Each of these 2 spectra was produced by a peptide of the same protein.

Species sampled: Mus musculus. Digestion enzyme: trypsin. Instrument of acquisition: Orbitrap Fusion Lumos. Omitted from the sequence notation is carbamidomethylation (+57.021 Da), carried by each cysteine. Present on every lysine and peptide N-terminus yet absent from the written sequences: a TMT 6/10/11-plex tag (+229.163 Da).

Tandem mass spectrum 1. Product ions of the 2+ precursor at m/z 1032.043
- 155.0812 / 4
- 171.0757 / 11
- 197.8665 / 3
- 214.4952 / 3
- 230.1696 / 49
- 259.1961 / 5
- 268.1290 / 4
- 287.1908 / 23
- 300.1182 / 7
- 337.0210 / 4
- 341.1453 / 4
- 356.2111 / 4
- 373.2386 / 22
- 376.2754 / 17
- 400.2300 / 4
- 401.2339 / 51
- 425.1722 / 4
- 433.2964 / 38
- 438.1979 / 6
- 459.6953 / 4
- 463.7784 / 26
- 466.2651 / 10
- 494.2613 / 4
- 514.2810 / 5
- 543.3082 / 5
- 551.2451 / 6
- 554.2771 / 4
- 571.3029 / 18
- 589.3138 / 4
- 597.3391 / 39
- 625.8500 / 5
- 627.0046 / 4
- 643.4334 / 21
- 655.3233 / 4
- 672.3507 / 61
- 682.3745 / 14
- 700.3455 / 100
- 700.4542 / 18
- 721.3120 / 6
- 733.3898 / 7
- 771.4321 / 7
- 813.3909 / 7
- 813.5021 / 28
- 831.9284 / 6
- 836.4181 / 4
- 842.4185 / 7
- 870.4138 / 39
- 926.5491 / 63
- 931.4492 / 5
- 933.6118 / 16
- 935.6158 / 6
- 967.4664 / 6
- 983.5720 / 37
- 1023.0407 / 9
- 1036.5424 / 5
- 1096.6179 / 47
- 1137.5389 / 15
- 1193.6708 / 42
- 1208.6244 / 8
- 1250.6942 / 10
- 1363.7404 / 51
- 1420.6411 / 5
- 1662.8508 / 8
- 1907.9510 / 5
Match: GNP(ox)GEP(ox)GPP(ox)GP(ox)P(ox)GPIGK
Confidence in the match: 90%
Runners-up: none
Fragment assignments: y1 +K 376.28 | y2 +G 433.30 | y4 +PI 643.43 | y5 +G 700.45 | y6 +P(ox) 813.50 | y7 +P(ox) 926.55 | y8 +G 983.57 | y9 +P(ox) 1096.62 | y10 +P 1193.67 | y10^2+ 597.34 | y11 +G 1250.69 | y11^2+ 625.85 | y12 +P(ox) 1363.74 | y12^2+ 682.37 | y15 +P(ox)GE 1662.85 | y15^2+ 831.93 | b1 +G 287.19 | b2 +N 401.23 | b3 +P(ox) 514.28 | b4 +G 571.30 | b5 +E 700.35 | b6 +P(ox) 813.39 | b7 +G 870.41 | b8 +P 967.47 | b10 +P(ox)G 1137.54 | b13 +P(ox)P(ox)G 1420.64 | b4-NH3 554.28 | a1 259.20 | a2 373.24 | a4 543.31 | a5 672.35 | a7 842.42 | precursor-H2O^2+ 1023.04 | int(GP) 155.08 | int(P(ox)G) 171.08 | int(P(ox)GP) 268.13 | int(P(ox)GE) 300.12 | int(GP(ox)P(ox)G) 341.15 | int(P(ox)GPP(ox)G) 438.20 | int(P(ox)P(ox)GPI) 494.26 | int(P(ox)GPP(ox)GP(ox)) 551.25 | whole tag 230.17

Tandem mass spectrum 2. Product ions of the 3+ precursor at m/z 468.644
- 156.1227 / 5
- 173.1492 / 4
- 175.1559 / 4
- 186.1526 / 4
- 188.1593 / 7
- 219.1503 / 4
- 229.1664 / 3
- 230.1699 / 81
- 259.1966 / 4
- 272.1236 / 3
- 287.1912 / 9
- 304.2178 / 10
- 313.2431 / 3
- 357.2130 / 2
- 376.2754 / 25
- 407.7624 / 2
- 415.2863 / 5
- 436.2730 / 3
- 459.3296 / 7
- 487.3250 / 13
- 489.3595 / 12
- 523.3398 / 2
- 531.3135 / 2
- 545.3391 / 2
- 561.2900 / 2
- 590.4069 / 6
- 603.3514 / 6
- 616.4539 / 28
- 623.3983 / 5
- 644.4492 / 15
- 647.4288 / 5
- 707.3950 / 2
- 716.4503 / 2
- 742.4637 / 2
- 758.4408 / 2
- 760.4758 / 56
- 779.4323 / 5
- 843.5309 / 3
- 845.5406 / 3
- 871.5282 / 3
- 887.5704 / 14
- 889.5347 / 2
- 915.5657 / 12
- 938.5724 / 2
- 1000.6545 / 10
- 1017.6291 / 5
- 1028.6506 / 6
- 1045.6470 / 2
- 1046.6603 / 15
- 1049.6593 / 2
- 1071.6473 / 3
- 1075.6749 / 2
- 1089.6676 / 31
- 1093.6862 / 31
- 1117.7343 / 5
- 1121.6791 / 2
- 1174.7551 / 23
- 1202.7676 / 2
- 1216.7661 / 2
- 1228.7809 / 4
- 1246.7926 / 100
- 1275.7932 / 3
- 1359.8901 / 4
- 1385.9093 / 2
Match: GKP(ox)GTLK
Confidence in the match: 90%
Runners-up: none
Fragment assignments: y1 +K 376.28 | y2 +L 489.36 | y3 +T 590.41 | y4 +G 647.43 | y5 +P(ox) 760.48 | y6 +K 1117.73 | b1 +G 287.19 | b2 +K 644.45 | b4^2+ +P(ox)G 407.76 | b5 +T 915.57 | b6 +L 1028.65 | y5-H2O 742.46 | a1 259.20 | a2 616.45 | a5 887.57 | a6 1000.65 | int(P(ox)GT) 272.12 | whole tag 230.17

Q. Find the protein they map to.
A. Collagen alpha-3(IV) chain (Col4a3, Q9QZS0).